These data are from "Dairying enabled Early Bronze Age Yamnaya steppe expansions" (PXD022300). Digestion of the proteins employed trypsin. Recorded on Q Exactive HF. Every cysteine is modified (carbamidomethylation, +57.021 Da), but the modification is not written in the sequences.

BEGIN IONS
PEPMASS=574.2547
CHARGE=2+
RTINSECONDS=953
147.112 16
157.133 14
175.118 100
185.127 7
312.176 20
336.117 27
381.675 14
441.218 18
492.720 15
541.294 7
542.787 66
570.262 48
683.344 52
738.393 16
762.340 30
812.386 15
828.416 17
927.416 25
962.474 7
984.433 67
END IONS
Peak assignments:
y1 175.118
y2 312.176
b3 336.117
y3 441.218
y8^2 492.720
y4 570.262
y5 683.344
y6 812.386
y7 927.416
y8 984.433
Hits:
* YGN[Deamidated]ELEEHR [very strong, 99%]
Modifications: deamidation on N3 | Molecular formula: C48H70N14O19 | Theoretical neutral mass: 1146.4942 Da | Mass error: +0.6 ppm | Explained intensity: 67% | Neutral mass: 1146.495 Da | Order not shown by the fragments: none